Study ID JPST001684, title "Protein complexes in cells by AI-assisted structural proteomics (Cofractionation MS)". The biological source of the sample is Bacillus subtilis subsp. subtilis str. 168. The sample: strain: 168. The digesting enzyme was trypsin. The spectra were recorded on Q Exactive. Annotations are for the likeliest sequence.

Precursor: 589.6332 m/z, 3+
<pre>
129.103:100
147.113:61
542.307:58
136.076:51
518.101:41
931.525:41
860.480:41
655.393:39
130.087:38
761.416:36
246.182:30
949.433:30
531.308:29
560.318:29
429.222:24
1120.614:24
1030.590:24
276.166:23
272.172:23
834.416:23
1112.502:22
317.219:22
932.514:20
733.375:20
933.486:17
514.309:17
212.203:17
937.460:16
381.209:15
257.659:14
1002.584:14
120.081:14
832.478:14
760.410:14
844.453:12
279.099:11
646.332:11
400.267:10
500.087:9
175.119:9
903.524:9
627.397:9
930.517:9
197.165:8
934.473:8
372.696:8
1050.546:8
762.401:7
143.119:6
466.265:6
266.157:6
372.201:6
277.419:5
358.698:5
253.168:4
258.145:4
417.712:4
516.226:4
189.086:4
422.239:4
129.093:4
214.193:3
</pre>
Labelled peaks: y1 = 175.119 | y2 = 272.172 | y3 = 400.267 | y4 = 531.308 | y4++ = 266.157 | y5 = 646.332 | y6 = 733.375 | y7 = 834.416 | y7++ = 417.712 | y8 = 949.433 | y9 = 1112.502 | b4 = 429.222 | b5 = 542.307 | b6 = 655.393 | b8 = 933.486 | a5 = 514.309 | a6 = 627.397 | int. RSQ = 372.201 | imm(Y) = 136.076
Best candidate: GRSQIIYDTSDMKPR
How sure: confident, 99%
Lower-ranked matches: nothing close
Chemical formula: C74H123N23O25S
Calculated mass: 1765.8781 Da
Precursor mass error: -0.2 ppm
Matched intensity: 34%
Bond coverage: 11 of 14
Species: Bacillus subtilis
Neutral mass: 1765.878 Da
Stretches of unproven order: G1-Q4